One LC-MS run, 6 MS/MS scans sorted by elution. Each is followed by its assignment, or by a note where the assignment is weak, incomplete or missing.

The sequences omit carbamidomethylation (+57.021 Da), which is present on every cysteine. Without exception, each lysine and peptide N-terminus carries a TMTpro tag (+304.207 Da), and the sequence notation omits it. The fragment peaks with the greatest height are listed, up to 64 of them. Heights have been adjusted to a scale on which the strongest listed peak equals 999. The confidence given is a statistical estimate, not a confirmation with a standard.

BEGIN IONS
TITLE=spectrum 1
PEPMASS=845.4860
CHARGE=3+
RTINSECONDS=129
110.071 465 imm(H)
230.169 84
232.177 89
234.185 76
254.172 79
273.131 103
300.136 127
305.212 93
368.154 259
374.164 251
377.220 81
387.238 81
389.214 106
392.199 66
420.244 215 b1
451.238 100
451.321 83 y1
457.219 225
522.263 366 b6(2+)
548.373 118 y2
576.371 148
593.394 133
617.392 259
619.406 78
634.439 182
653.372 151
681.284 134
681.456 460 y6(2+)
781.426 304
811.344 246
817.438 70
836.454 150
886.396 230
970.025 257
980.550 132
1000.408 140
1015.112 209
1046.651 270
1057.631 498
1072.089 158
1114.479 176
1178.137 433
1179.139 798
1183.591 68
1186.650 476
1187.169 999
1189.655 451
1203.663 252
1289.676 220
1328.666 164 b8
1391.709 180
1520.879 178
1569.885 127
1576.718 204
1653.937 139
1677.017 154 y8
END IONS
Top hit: DNSVHWERPQKPK as its M+1 isotope
How sure: 99%
Monoisotopic mass: 2532.4383 Da
Cleavages seen: 7 of 12
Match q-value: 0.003

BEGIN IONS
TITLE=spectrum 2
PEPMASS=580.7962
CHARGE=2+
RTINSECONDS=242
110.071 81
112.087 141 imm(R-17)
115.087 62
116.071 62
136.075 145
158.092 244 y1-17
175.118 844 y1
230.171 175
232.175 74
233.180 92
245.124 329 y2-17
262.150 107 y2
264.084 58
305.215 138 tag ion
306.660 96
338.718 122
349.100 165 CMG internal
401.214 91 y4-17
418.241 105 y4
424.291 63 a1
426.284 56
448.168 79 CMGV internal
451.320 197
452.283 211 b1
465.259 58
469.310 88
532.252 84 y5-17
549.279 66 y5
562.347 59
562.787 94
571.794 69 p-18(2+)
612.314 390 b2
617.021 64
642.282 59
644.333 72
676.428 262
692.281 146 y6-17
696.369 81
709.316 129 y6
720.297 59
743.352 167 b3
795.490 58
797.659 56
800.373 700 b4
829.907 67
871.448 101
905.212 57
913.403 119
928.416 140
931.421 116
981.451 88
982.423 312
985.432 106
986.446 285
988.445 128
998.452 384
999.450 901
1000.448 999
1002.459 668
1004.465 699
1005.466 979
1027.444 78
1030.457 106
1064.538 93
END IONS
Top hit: FCMGVSR
How sure: 99%
Monoisotopic mass: 1159.5803 Da
Cleavages seen: 6 of 6
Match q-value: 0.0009
Specificity: one end was not made by the enzyme

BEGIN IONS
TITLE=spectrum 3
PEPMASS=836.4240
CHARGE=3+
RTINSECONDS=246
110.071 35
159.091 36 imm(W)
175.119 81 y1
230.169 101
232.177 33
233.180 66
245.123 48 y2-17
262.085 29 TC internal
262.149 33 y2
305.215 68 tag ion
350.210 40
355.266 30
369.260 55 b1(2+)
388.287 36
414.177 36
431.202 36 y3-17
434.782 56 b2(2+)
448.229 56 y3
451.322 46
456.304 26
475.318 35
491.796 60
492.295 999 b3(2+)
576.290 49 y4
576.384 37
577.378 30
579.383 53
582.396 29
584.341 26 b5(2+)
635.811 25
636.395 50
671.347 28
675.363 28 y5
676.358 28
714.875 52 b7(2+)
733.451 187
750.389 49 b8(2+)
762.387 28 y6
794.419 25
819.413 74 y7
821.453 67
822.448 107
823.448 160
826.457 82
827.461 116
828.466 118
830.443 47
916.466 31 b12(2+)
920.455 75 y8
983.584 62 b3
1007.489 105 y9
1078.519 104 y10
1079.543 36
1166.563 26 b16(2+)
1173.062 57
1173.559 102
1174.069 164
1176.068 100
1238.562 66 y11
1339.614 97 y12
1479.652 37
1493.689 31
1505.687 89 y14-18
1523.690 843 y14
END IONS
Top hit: KMDPSTCASTGSVQWSR as its M+1 isotope
How sure: 99%
Monoisotopic mass: 2505.2601 Da
Cleavages seen: 15 of 16
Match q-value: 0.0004

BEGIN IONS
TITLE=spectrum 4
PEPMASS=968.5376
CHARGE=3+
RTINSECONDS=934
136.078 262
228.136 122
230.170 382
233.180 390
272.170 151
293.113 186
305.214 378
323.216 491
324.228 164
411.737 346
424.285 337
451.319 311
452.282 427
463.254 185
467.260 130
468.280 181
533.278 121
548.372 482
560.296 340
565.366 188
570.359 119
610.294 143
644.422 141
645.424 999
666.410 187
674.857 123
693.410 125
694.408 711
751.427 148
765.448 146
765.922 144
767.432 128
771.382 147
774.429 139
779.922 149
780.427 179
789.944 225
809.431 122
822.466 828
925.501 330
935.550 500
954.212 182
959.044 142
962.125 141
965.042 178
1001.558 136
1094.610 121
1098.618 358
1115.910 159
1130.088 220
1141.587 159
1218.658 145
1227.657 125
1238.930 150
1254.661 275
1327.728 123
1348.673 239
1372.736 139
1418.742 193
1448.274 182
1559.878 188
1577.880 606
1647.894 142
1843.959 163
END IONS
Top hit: no confident match

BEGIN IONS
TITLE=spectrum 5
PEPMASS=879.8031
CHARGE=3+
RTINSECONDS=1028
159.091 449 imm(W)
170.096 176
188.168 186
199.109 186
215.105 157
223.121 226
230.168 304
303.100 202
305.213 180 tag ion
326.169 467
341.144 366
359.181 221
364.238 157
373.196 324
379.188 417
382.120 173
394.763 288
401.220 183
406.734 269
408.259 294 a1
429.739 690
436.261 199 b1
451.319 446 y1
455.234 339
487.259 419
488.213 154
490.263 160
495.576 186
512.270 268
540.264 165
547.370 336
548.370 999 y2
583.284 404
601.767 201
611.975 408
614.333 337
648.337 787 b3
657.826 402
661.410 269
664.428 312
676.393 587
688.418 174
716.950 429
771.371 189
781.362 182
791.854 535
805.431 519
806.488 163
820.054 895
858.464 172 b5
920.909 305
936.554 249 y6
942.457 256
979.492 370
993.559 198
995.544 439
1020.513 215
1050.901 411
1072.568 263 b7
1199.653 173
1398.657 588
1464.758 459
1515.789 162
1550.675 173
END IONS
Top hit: MPDPLDVIDVDWSGLMPK as its M+1 isotope
How sure: 90%
Monoisotopic mass: 2635.3887 Da
Cleavages seen: 7 of 17
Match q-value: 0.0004

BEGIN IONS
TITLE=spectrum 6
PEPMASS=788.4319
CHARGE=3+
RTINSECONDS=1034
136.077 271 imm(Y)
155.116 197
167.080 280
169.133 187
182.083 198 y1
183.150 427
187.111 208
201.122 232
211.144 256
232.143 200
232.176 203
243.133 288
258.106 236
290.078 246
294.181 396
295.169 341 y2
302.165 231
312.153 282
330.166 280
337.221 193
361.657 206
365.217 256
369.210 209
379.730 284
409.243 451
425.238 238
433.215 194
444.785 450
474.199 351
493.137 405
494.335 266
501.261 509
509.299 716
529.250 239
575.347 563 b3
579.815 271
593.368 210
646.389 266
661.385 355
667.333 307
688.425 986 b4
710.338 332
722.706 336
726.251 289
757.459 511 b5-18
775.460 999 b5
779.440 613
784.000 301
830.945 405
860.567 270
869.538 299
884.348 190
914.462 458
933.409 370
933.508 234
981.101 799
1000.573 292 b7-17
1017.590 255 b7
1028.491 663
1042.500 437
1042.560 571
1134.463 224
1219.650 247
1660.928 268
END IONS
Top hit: GNVLSLECIAEGLPTPIIY
How sure: 90%
Monoisotopic mass: 2362.2779 Da
Cleavages seen: 6 of 18
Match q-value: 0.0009
Specificity: one end was not made by the enzyme

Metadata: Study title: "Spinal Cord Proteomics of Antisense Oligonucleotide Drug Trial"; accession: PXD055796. The sample comes from Homo sapiens. Sample details: run type: fraction series; material: spinal cord tissue; extract: high-pH reversed-phase peptide fraction; fraction: 06. Protease for the digest: trypsin. Peptides were fragmented with HCD and the spectra were recorded on Orbitrap Astral.